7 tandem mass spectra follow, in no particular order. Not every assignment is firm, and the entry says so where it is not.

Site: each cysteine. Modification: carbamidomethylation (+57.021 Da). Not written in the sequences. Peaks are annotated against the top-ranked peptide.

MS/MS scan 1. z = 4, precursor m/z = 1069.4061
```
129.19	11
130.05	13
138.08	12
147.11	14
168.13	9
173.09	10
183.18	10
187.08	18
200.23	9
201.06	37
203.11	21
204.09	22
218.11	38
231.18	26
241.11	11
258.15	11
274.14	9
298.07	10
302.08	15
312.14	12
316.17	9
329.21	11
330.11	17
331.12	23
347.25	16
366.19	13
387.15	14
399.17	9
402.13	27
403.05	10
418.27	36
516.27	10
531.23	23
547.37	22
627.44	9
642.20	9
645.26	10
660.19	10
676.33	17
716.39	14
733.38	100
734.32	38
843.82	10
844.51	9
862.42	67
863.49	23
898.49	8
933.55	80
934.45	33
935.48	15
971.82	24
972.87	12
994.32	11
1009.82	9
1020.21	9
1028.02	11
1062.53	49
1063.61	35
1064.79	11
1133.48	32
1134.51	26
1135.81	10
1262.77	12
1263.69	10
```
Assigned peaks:
* 147.11 = y1
* 218.11 = y2
* 347.25 = y3
* 418.27 = y4
* 547.37 = y5
* 274.14 = y5²⁺
* 676.33 = y6
* 733.38 = y7
* 862.42 = y8
* 933.55 = y9
* 1062.53 = y10
* 1133.48 = y11
* 203.11 = b2
* 331.12 = b3
* 402.13 = b4
* 531.23 = b5
* 660.19 = b6
* 329.21 = y3-H2O
* 716.39 = y7-NH3
* 642.20 = b6-H2O
* 403.05 = b4 13C
* 734.32 = y7 13C
* 863.49 = y8 13C
* 934.45 = y9 13C
* 1063.61 = y10 13C
* 1134.51 = y11 13C
Match: SDQAEEGGS[Phospho]EKEGS[Phospho]SEKEEGEQEEGETEAEAEGEEAEAK
Confidence: unlikely
Other possibilities: SDQAEEGGS[Phospho]EKEGSS[Phospho]EKEEGEQEEGETEAEAEGEEAEAK, unlikely; SDQAEEGGSEKEGS[Phospho]S[Phospho]EKEEGEQEEGETEAEAEGEEAEAK, unlikely; SDQAEEGGS[Phospho]EKEGSSEKEEGEQEEGET[Phospho]EAEAEGEEAEAK, unlikely
Same sequence; the site is what is uncertain.
Observed mass: 4273.595 Da

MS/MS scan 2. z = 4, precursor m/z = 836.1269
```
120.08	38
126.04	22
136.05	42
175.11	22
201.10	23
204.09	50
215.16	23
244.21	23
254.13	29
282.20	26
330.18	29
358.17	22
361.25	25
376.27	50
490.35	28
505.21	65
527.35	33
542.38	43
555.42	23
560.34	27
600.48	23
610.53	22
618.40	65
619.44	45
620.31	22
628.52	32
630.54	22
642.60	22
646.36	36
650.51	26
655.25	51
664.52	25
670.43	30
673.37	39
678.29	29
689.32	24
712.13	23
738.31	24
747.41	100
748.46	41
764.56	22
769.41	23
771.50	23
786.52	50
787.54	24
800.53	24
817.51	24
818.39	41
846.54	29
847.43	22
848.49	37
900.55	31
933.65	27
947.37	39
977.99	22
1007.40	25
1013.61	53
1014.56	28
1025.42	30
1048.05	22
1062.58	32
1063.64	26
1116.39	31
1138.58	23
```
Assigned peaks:
* 376.27 = y3
* 505.21 = y4
* 618.40 = y5
* 747.41 = y6
* 947.37 = y8
* 1062.58 = y9
* 818.39 = y14²⁺
* 560.34 = b5
* 673.37 = b6
* 786.52 = b7
* 900.55 = b8
* 1013.61 = b9
* 358.17 = y3-H2O
* 769.41 = b7-NH3
* 175.11 = y1 or a2
* 748.46 = y6 13C
* 787.54 = b7 13C
* 1014.56 = b9 13C
* 1063.64 = y9 13C
Match: DSQQTLINIPS[Phospho]LNDSDSEIEDISEIESNR
Confidence: possible
Other possibilities: DSQQTLINIPSLNDS[Phospho]DSEIEDISEIESNR, unlikely; DSQQTLINIPSLNDSDS[Phospho]EIEDISEIESNR, unlikely
Same sequence; the site is what is uncertain.
Observed mass: 3340.478 Da

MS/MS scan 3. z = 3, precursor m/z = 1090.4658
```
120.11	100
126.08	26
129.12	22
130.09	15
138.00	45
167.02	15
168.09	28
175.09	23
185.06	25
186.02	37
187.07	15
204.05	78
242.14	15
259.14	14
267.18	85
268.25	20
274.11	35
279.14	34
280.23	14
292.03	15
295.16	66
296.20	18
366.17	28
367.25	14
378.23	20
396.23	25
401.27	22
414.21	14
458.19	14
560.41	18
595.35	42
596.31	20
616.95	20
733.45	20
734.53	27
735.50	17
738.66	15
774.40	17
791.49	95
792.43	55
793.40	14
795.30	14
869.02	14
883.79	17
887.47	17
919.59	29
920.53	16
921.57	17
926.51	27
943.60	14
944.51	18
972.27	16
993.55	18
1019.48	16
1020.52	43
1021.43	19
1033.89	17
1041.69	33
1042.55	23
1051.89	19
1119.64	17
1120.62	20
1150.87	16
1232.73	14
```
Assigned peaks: none made
Match: no confident match
Observed mass: 3268.376 Da

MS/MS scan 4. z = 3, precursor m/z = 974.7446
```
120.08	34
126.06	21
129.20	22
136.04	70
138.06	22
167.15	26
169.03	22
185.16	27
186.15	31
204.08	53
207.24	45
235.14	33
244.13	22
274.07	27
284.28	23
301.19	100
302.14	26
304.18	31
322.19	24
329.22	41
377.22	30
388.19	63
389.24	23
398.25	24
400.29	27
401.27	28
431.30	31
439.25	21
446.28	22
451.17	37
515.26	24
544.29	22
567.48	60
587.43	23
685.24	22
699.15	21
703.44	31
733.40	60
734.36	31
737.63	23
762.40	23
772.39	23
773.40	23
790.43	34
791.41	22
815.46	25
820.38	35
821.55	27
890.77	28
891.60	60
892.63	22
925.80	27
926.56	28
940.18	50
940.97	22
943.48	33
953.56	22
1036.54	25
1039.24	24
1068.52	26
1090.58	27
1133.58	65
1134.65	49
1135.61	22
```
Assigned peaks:
* 204.08 = y2
* 301.19 = y3
* 388.19 = y4
* 733.40 = y7
* 820.38 = y8
* 1036.54 = y10
* 1133.58 = y11
* 567.48 = y11²⁺
* 891.60 = y17²⁺
* 940.18 = y18²⁺
* 235.14 = b2
* 322.19 = b3
* 790.43 = b7
* 129.20 = y1-H2O
* 186.15 = y2-H2O
* 737.63 = y15-H3PO4²⁺
* 304.18 = b3-H2O
* 685.24 = b6-H2O
* 772.39 = b7-H2O
* 762.40 = a7
* 120.08 = F immonium
* 136.04 = Y immonium
* 389.24 = y4 13C
* 734.36 = y7 13C
* 791.41 = b7 13C
* 1134.65 = y11 13C
Match: AYSYFASSS[Phospho]PPLS[Phospho]PSSPSESPTFSPGK
Confidence: possible
Other possibilities: AYSYFASSS[Phospho]PPLSPSS[Phospho]PSESPTFSPGK, unlikely; AYSYFASSS[Phospho]PPLSPS[Phospho]SPSESPTFSPGK, unlikely; AYSYFASSSPPLS[Phospho]PSS[Phospho]PSESPTFSPGK, unlikely
Same sequence; the site is what is uncertain.
Observed mass: 2921.212 Da

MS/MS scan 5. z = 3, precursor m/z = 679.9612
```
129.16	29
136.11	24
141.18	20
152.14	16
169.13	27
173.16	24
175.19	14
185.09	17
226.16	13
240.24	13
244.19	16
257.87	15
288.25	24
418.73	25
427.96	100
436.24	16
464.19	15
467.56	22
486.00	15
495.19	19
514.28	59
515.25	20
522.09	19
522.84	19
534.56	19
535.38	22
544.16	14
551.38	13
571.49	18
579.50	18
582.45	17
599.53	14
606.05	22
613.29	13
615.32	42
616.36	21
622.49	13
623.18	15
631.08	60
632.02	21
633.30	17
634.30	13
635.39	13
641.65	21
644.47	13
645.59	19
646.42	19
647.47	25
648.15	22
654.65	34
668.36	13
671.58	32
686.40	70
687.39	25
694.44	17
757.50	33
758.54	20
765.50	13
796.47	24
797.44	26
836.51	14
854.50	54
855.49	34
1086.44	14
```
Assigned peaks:
* 175.19 = y1
* 288.25 = y2
* 514.28 = y4
* 257.87 = y4²⁺
* 615.32 = y5
* 686.40 = y6
* 757.50 = y7
* 854.50 = y8
* 427.96 = y8²⁺
* 606.05 = y12²⁺
* 654.65 = y13²⁺
* 836.51 = y8-H2O
* 185.09 = b4-H3PO4²⁺
* 633.30 = b6-H3PO4
* 1086.44 = b11-H3PO4
* 647.47 = parent-H3PO4³⁺
* 515.25 = y4 13C
* 616.36 = y5 13C
* 687.39 = y6 13C
* 758.54 = y7 13C
* 855.49 = y8 13C
Match: GNKS[Phospho]PS[Phospho]PPDGSPAATPEIR
Confidence: possible
Other possibilities: GNKS[Phospho]PSPPDGS[Phospho]PAATPEIR, unlikely
Same sequence; the site is what is uncertain.
Observed mass: 2036.862 Da

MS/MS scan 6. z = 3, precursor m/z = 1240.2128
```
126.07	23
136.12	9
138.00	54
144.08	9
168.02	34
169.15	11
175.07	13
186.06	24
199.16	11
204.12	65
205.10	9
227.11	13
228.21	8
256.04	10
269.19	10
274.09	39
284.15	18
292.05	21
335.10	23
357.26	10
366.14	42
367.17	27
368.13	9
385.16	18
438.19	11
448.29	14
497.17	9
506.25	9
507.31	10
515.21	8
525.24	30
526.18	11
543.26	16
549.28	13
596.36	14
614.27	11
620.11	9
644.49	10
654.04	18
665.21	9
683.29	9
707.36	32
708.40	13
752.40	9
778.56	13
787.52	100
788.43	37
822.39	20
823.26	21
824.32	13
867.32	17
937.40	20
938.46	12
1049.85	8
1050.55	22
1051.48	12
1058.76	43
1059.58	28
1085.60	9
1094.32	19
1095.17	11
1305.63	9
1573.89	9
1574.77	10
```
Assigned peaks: none made
Match: unknown
Observed mass: 3717.617 Da

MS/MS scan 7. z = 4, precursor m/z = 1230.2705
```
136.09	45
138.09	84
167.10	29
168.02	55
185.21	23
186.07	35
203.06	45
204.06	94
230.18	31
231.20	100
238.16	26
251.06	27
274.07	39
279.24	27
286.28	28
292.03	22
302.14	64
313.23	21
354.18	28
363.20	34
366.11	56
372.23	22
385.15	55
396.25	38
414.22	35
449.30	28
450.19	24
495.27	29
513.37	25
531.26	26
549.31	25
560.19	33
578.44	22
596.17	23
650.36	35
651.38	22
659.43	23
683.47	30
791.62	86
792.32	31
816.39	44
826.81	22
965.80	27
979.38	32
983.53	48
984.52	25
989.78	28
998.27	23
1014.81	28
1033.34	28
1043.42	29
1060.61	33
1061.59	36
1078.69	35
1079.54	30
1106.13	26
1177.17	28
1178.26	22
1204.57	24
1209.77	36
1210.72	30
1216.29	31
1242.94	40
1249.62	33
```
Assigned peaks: none made
Match: no peptide assigned
Observed mass: 4917.053 Da

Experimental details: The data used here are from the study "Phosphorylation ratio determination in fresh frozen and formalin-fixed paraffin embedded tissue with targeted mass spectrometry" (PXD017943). Source organism: Homo sapiens. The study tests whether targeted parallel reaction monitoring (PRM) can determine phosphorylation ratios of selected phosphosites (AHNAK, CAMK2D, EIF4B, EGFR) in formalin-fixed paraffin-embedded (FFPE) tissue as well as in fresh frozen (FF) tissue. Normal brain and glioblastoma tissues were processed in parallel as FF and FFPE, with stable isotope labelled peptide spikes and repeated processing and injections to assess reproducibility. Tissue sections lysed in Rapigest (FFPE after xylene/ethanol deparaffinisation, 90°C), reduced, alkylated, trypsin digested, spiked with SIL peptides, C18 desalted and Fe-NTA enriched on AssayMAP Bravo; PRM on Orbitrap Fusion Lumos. Instrument | Orbitrap Fusion Lumos. The fragment scans are low resolution (about ±0.5 m/z).